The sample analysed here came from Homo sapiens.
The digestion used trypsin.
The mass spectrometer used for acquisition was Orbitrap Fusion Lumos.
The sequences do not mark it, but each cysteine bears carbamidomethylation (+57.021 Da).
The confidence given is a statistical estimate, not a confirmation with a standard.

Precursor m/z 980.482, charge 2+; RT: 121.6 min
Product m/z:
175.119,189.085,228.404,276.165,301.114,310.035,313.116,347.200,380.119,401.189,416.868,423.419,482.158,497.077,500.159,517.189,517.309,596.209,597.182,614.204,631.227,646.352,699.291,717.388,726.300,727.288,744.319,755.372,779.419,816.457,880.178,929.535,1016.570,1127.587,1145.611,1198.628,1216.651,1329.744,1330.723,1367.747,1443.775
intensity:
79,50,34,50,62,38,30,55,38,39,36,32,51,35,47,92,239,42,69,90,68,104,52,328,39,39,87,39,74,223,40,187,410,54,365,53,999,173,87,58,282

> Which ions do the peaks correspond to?
175.119	y1
276.165	y2
347.200	y3
517.309	y5
646.352	y6
717.388	y7
816.457	y8
929.535	y9
1016.570	y10
1145.611	y11
1216.651	y12
1329.744	y13
1443.775	y14
517.189	b5
631.227	b6
744.319	b7
1127.587	y11-H2O
1198.628	y12-H2O
313.116	b3-H2O
500.159	b5-NH3
614.204	b6-NH3
726.300	b7-H2O
727.288	b7-NH3
189.085	a2
301.114	internal-NGE

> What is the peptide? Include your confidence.
  DTNGENIAESLVAEGLATR, secure

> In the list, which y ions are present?
y1, y2, y3, y5, y6, y7, y8, y9, y10, y11, y12, y13 and y14.